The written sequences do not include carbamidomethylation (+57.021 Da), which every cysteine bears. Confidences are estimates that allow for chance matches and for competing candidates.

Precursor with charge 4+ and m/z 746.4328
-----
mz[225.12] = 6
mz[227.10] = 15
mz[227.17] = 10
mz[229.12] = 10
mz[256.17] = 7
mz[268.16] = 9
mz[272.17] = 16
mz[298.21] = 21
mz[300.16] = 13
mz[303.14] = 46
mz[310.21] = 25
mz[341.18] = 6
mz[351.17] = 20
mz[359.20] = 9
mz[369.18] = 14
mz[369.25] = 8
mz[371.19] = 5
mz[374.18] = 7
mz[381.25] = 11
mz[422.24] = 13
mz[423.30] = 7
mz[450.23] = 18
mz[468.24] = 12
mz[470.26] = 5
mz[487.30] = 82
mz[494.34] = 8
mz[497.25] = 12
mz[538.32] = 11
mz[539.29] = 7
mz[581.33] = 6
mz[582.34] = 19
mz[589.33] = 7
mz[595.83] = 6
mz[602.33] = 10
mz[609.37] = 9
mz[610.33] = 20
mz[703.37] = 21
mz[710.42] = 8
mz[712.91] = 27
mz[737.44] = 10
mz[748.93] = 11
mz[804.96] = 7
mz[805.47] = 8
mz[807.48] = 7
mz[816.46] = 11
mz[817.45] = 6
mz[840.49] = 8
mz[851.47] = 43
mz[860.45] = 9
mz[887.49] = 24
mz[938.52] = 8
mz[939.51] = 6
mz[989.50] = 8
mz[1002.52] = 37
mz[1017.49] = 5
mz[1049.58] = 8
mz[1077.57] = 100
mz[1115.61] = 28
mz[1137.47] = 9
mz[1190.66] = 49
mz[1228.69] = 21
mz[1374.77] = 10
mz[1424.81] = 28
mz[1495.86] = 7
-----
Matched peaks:
- y4+, 487.30
- y5+ +D, 602.33
- y6+ +T, 703.37
- y7+ +L, 816.46
- y8+ +A, 887.49
- y9+ +D, 1002.52
- y10+ +L, 1115.61
- y11+ +L, 1228.69
- y13+ +PV, 1424.81
- y13++, 712.91
- y14+ +A, 1495.86
- y15++ +I, 804.96
- y16++ +A, 840.49
- b2+ +(pyro)-QI, 225.12
- b4+ +GS, 369.18
- b5+ +V, 468.24
- b6+ +I, 581.33
- b7+ +R, 737.44
- b8+ +N, 851.47
- b10+ +PE, 1077.57
- b10++, 539.29
- b11+ +I, 1190.66
- b11++, 595.83
- b13+ +LA, 1374.77
- b4-H2O+, 351.17
- b5-H2O+, 450.23
- a4+, 341.18
- internal-PE, 227.10
- internal-IL, 227.17
- internal-LD, 229.12
- internal-AIA, 256.17
- internal-APV, 268.16
- internal-ILA, 298.21
- internal-LDA, 300.16
- internal-PVL, 310.21
- internal-LAIA, 369.25
- internal-IAPV, 381.25
- internal-PVLL, 423.30
- internal-RNPE, 497.25
- internal-PVLLD, 538.32
- y15++ 13C, 805.47
Matches:
1. (pyro)-QIGSVIRNPEILAIAPVLLDALTDPSRK | near certain, 99%
Monoisotopic mass: 2981.6914 Da | Intensity explained: 76% | Protein match: Stalled ribosome sensor GCN1 (GCN1, Q92616) | Organism: Homo sapiens | Residues whose order the peaks leave open: Q1-I2, G3-S4, P9-E10, P16-V17, P25-K28

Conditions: The origin of the sample is Homo sapiens. Sample details: material: cell line; strain: OVCAR5. Enzyme: trypsin. Fragmentation by HCD.